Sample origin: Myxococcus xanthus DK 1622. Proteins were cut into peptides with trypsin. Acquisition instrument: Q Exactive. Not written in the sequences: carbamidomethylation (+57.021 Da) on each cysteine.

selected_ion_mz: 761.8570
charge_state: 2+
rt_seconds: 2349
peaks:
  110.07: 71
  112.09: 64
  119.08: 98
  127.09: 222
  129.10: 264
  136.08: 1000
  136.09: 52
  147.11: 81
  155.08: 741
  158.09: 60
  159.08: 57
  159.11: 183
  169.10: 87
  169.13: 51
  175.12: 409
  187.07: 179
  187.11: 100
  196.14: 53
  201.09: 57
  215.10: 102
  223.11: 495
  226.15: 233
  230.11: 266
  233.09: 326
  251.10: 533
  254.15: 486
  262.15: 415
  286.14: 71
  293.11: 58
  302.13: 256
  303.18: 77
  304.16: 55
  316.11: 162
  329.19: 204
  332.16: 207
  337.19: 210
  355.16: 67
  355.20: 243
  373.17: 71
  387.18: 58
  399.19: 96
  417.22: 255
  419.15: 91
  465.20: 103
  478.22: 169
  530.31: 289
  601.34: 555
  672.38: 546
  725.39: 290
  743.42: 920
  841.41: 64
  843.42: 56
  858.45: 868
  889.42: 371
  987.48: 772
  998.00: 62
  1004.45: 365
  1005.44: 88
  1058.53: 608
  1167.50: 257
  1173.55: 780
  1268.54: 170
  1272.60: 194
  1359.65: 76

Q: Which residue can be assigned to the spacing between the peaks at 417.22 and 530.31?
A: The spacing of 113.09 matches leucine or isoleucine (L/I), whose residue mass is 113.08.

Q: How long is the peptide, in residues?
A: Peptide length = 14 residues.

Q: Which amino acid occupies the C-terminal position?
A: Arginine [R].

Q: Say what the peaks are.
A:
175.12,y1+
303.18,y2+
417.22,y3+
530.31,y4+
601.34,y5+
672.38,y6+
743.42,y7+
858.45,y8+
987.48,y9+
1058.53,y10+
1173.55,y11+
1272.60,y12+
1359.65,y13+
251.10,b2+
465.20,b4+
158.09,y1-NH3+
841.41,y8-NH3+
233.09,b2-H2O+
332.16,b3-H2O+
223.11,a2+
159.08,DA-CO internal
159.11,SV-CO internal
169.10,SV-H2O internal
187.07,DA internal
187.11,SV internal
201.09,AE internal
215.10,VD internal
286.14,VDA internal
302.13,SVD internal
316.11,DAE internal
112.09,imm R-NH3
136.08,imm Y

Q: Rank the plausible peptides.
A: YSVDAEDAAALNQR
Assignment confidence: fairly high, 90%

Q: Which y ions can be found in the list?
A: y1, y2, y3, y4, y5, y6, y7, y8, y9, y10, y11, y12 and y13.